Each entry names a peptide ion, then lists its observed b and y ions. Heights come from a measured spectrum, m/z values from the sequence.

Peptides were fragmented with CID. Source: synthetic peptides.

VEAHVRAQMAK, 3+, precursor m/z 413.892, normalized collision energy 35
147.113|15 y(1)
175.099|3 y(3)^2
218.150|7 y(2)
219.111|4 b(4)^2
229.118|144 b(2)
239.128|2 y(4)^2
300.155|12 b(3)
346.696|22 b(6)^2
349.190|8 y(3)
352.697|32 y(6)^2
382.214|8 b(7)^2
402.231|254 y(7)^2
437.214|13 b(4)
446.243|22 b(8)^2
470.761|174 y(8)^2
477.249|4 y(4)
506.279|1000 y(9)^2
511.764|59 b(9)^2
536.283|13 b(5)
547.282|92 b(10)^2
548.286|61 y(5)
570.801|807 y(10)^2
692.384|1 b(6)
704.387|3 y(6)
763.421|1 b(7)
803.456|7 y(7)
891.480|1 b(8)
940.515|1 y(8)
1022.520|1 b(9)

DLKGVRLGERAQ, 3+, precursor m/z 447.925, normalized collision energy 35
147.076|14 y(1)
179.110|1 b(3)^2
218.114|2 y(2)
229.118|24 b(2)
252.132|5 y(4)^2
257.155|1 b(5)^2
335.206|14 b(6)^2
337.185|6 y(6)^2
357.213|7 b(3)
374.215|14 y(3)
414.235|11 b(4)
415.236|26 y(7)^2
464.770|35 y(8)^2
484.780|20 b(9)^2
493.281|1000 y(9)^2
503.257|9 y(4)
513.303|5 b(5)
557.328|903 y(10)^2
560.279|11 y(5)
562.830|8 b(10)^2
598.349|66 b(11)^2
613.870|24 y(11)^2
669.404|5 b(6)
673.363|12 y(6)
782.488|2 b(7)
829.464|1 y(7)
968.552|1 b(9)

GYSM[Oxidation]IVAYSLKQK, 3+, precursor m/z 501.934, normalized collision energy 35
147.113|2 y(1)
202.137|1 y(3)^2
221.092|66 b(2)
275.171|2 y(2)
302.195|8 y(5)^2
308.124|8 b(3)
383.727|27 y(6)^2
403.266|6 y(3)
419.245|22 y(7)^2
455.159|10 b(4)
468.779|28 y(8)^2
516.350|4 y(4)
525.321|59 y(9)^2
568.244|8 b(5)
598.839|63 y(10)^2
603.382|9 y(5)
642.355|1000 y(11)^2
667.312|6 b(6)
679.345|9 b(12)^2
723.887|1 y(12)^2
738.349|2 b(7)
766.446|4 y(6)
837.483|3 y(7)
901.412|1 b(8)
936.551|1 y(8)
1049.635|1 y(9)
1196.671|1 y(10)

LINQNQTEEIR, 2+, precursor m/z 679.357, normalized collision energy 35
227.175|37 b(2)
288.203|74 y(2)
324.172|1 y(5)^2
341.218|30 b(3)
388.201|1 y(6)^2
417.246|110 y(3)
445.222|2 y(7)^2
469.277|38 b(4)
509.252|17 y(8)^2
546.288|175 y(4)
566.273|1000 y(9)^2
583.320|49 b(5)
622.815|46 y(10)^2
647.336|195 y(5)
711.378|52 b(6)
775.394|107 y(6)
812.426|21 b(7)
889.437|289 y(7)
941.469|42 b(8)
1017.496|120 y(8)
1070.511|37 b(9)
1131.539|229 y(9)
1183.595|65 b(10)
1244.623|3 y(10)

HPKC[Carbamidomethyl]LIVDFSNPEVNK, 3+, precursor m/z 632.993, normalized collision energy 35
235.119|175 b(2)
245.137|3 y(4)^2
261.156|140 y(2)
262.126|20 b(4)^2
293.663|47 y(5)^2
318.668|54 b(5)^2
350.685|17 y(6)^2
360.224|118 y(3)
363.214|24 b(3)
375.210|262 b(6)^2
394.201|23 y(7)^2
424.744|448 b(7)^2
467.735|151 y(8)^2
482.258|549 b(8)^2
489.267|37 y(4)
523.245|30 b(4)
525.249|40 y(9)^2
555.792|602 b(9)^2
574.783|186 y(10)^2
586.320|963 y(5)
599.308|363 b(10)^2
636.329|9 b(5)
656.329|582 b(11)^2
687.867|2 y(12)^2
700.362|496 y(6)
749.413|270 b(6)
769.377|302 b(13)^2
787.394|857 y(7)
818.911|567 b(14)^2
831.930|144 y(14)^2
848.481|117 b(7)
875.933|331 b(15)^2
880.456|1000 y(15)^2
934.463|432 y(8)
963.508|70 b(8)
1049.490|595 y(9)
1110.576|25 b(9)
1148.558|295 y(10)
1197.609|9 b(10)
1261.642|5 y(11)
1311.651|21 b(11)
1534.757|7 y(13)

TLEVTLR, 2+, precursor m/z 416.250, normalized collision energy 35
175.119|15 y(1)
215.139|366 b(2)
288.203|25 y(2)
309.184|11 y(5)^2
344.182|108 b(3)
365.727|20 y(6)^2
389.251|101 y(3)
443.250|44 b(4)
488.319|201 y(4)
544.298|9 b(5)
617.362|1000 y(5)
657.382|5 b(6)
730.446|9 y(6)

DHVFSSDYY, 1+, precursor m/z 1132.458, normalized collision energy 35
345.145|4 y(2)
352.162|155 b(3)
460.171|2 y(3)
499.230|147 b(4)
547.203|7 y(4)
586.262|83 b(5)
634.235|8 y(5)
673.294|59 b(6)
781.304|110 y(6)
788.321|474 b(7)
880.372|66 y(7)
951.384|1000 b(8)
1017.431|99 y(8)

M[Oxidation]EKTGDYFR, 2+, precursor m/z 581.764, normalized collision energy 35
175.119|31 y(1)
277.085|102 b(2)
282.128|1 b(5)^2
300.642|3 y(4)^2
322.187|43 y(2)
329.153|2 y(5)^2
339.642|5 b(6)^2
379.677|71 y(6)^2
405.180|88 b(3)
443.725|368 y(7)^2
485.251|782 y(3)
494.708|21 b(8)^2
506.228|92 b(4)
508.246|54 y(8)^2
600.278|70 y(4)
657.299|467 y(5)
678.276|457 b(6)
758.347|1000 y(6)
841.340|32 b(7)
886.442|307 y(7)
988.408|43 b(8)
1015.484|55 y(8)